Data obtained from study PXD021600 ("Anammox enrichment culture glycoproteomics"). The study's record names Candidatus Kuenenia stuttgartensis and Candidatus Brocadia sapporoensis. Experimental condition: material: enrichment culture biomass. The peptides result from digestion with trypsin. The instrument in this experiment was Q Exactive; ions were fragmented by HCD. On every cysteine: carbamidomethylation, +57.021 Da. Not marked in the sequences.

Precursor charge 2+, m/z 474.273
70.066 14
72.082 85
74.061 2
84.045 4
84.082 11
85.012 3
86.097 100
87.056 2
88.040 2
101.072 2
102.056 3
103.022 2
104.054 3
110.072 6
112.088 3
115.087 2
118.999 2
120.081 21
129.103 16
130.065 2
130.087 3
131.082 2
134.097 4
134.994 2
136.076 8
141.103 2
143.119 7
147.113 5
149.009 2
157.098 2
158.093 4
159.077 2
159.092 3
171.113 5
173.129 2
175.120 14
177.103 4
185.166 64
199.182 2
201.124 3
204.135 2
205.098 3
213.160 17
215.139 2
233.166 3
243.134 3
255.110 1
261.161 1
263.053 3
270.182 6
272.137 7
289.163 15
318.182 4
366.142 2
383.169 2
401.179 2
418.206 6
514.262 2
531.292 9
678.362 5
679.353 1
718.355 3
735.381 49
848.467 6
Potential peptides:
* VLGFLENR 0.99
Mods: none
Monoisotopic mass: 946.5236 Da
Intensity explained: 79%
Protein: RNA polymerase alpha subunit C-terminal domain-containing protein (KsCSTR_05280, Q1Q053)
Organism: Kuenenia stuttgartiensis
Measured neutral mass: 946.531 Da
Order not fixed by the main ion series: none
Assigned peaks: Imm-L/I (86.097), Imm-V (72.082), a(2) (185.166), y(6) (735.381), Imm-F (120.081), b(2) (213.160), y(2) (289.163), y(1) (175.120), y(4) (531.292), int LG-CO (143.119), y(2)-NH3 (272.137), y(7) (848.467), y(3) (418.206), b(3) (270.182), y(5) (678.362), int LG (171.113), int GF-CO (177.103), int LGF (318.182), y(1)-NH3 (158.093), Imm-E-H2O (84.045), y(6)-NH3 (718.355), int GF (205.098), Imm-R-NH3 (112.088), Imm-E (102.056), int LE (243.134), int FL-CO (233.166), int LE-CO (215.139), y(3)-NH3 (401.179), Imm-N (87.056), y(4)-NH3 (514.262), int FL (261.161)